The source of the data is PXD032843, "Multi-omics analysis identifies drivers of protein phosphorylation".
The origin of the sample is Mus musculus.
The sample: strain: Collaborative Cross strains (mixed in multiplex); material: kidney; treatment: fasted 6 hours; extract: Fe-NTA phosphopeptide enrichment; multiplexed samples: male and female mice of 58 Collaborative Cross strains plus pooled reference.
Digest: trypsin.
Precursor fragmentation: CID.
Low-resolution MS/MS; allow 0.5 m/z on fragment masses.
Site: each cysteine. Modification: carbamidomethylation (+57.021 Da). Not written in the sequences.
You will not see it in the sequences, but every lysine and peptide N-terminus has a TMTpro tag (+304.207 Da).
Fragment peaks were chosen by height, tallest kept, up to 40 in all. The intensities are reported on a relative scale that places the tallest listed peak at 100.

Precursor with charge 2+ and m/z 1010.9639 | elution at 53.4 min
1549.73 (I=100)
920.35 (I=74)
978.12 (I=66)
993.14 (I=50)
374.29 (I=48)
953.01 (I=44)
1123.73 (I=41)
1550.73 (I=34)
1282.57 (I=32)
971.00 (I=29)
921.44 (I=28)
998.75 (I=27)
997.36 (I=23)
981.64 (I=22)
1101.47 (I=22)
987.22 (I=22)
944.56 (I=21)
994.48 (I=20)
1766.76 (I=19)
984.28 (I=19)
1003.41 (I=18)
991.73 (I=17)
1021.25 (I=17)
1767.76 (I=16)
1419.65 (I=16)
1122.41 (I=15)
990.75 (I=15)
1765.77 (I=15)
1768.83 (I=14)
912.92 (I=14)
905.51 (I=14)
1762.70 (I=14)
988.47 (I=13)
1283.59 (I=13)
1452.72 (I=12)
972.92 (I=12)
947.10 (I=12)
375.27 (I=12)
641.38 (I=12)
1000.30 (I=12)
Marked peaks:
920.35: y8
1122.41: y10 +SD
1282.57: y11 +C
1452.72: y13 +GL
1549.73: y14 +P
1101.47: b7
641.38: b4-H3PO4
1003.41: b7-H3PO4
1419.65: b11-H3PO4
921.44: y8+i
1283.59: y11+i
1550.73: y14+i
First choice: S(ph)PGLCSDSSLEESLR (0.99)
Calculated monoisotopic mass: 2019.9145 Da
Share of listed intensity explained: 37%
From protein: Zinc finger protein 318 (Znf318, Q99PP2)
Location: 167-181
Protein's organism: Mus musculus
Observed mass: 2019.913 Da